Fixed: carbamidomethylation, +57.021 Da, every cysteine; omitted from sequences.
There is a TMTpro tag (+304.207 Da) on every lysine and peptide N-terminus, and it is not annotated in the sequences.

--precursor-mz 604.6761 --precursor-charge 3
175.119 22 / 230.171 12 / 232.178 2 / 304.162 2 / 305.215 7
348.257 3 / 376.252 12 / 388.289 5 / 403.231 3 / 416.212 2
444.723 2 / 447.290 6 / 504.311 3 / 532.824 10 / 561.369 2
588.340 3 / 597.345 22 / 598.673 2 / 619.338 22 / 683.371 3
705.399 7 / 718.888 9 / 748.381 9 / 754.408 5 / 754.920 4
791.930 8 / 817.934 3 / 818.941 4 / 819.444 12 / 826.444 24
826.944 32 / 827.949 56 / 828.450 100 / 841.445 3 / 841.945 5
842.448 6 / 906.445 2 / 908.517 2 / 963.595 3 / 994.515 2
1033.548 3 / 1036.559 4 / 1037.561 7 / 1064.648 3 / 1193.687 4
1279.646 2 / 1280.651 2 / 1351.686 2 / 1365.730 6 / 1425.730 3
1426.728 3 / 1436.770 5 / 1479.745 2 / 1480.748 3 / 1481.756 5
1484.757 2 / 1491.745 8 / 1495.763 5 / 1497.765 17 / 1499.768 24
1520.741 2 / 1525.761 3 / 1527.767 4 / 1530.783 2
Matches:
1. AAGDETGAKVER, probability 0.99
Calculated mass: 1811.0034 Da | Observed mass: 1811.006 Da
Fragment annotation:
175.119 22 <y1+> / 230.171 12 <?> / 232.178 2 <?> / 304.162 2 <y2+> / 305.215 7 <tag ion>
348.257 3 <a1+> / 376.252 12 <b1+> / 388.289 5 <?> / 403.231 3 <y3+> / 416.212 2 <?>
444.723 2 <?> / 447.290 6 <b2+> / 504.311 3 <b3+> / 532.824 10 <y7++> / 561.369 2 <GAK internal>
588.340 3 <y8-H2O++> / 597.345 22 <y8++> / 598.673 2 <precursor-H2O+++> / 619.338 22 <b4+> / 683.371 3 <y10++>
705.399 7 <b9++> / 718.888 9 <y11++> / 748.381 9 <b5+> / 754.408 5 <?> / 754.920 4 <?>
791.930 8 <?> / 817.934 3 <?> / 818.941 4 <?> / 819.444 12 <?> / 826.444 24 <?>
826.944 32 <?> / 827.949 56 <?> / 828.450 100 <?> / 841.445 3 <?> / 841.945 5 <?>
842.448 6 <?> / 906.445 2 <b7+> / 908.517 2 <?> / 963.595 3 <y6+> / 994.515 2 <?>
1033.548 3 <?> / 1036.559 4 <?> / 1037.561 7 <?> / 1064.648 3 <y7+> / 1193.687 4 <y8+>
1279.646 2 <?> / 1280.651 2 <?> / 1351.686 2 <?> / 1365.730 6 <y10+> / 1425.730 3 <?>
1426.728 3 <?> / 1436.770 5 <y11+> / 1479.745 2 <?> / 1480.748 3 <?> / 1481.756 5 <?>
1484.757 2 <?> / 1491.745 8 <?> / 1495.763 5 <?> / 1497.765 17 <?> / 1499.768 24 <?>
1520.741 2 <?> / 1525.761 3 <?> / 1527.767 4 <?> / 1530.783 2 <?>

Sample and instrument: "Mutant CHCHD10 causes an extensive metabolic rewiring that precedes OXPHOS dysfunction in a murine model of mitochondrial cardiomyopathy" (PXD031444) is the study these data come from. The analysed material came from Mus musculus. Conditions of this sample: material: heart. Digestion enzyme: trypsin. Fragment spectra were generated by HCD and measured on Orbitrap Fusion Lumos.